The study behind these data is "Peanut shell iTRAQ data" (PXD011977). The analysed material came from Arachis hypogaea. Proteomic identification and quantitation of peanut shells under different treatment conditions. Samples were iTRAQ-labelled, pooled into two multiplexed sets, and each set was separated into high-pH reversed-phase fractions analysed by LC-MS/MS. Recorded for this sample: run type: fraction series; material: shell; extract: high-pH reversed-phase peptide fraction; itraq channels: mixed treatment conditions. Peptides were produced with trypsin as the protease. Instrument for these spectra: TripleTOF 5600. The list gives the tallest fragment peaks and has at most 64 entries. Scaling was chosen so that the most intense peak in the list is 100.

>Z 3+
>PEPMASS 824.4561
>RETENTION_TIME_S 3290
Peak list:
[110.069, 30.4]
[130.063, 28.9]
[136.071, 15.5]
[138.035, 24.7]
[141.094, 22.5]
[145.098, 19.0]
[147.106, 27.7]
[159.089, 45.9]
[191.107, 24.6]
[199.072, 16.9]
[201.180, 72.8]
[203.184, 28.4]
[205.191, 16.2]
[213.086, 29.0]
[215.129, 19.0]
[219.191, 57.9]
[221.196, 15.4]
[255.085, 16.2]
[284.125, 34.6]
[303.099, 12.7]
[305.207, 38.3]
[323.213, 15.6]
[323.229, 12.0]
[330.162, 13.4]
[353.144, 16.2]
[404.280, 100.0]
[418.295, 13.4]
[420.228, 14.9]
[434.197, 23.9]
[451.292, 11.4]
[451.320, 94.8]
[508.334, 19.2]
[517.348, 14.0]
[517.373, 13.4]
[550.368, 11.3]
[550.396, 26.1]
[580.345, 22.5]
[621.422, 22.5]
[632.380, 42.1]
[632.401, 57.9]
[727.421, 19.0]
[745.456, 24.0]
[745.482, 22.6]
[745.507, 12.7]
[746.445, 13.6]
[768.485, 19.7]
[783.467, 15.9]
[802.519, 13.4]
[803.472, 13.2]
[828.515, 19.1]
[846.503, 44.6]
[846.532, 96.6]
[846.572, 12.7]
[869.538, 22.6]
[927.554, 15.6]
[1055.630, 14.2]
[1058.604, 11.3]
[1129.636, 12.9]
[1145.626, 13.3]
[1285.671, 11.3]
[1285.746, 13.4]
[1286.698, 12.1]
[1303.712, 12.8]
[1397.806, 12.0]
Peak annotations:
ion	m/z
y1+ +K[iTRAQ8plex]	451.320
y2+ +V	550.396
y3+ +A	621.422
y4+ +F	768.485
y5+ +T	869.538
y6+ +W	1055.630
b1+ +[iTRAQ8plex]-V	404.280
b2+ +I	517.373
b3+ +D	632.401
b4+ +L	745.482
b5+ +T	846.532
b7+ +PN[Deamidated]	1058.604
b8+ +A	1129.636
b10+ +SS	1303.712
b5-H2O+	828.515
b10-H2O+	1285.671
b10-NH3+	1286.698
internal PN[Deamidated]A	284.125
immonium W	159.089
Call: [iTRAQ8plex]-VIDLTPN[Deamidated]ASSLWTFAVK[iTRAQ8plex]
Certainty: 95%
Mods: an iTRAQ 8-plex tag on the N-terminus, deamidation on N7 and an iTRAQ 8-plex tag on K17
Formula: C101[13C]14H183N25[15N]2O32
Monoisotopic mass: 2470.3933 Da
Precursor mass error: -18.9 ppm
Matched intensity: 40%
Cleavages seen: 14 of 16
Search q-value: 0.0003
From protein: Enoyl reductase (ER) domain-containing protein (Ahy_B03g067317, A0A445A6F4)
Location: 257-273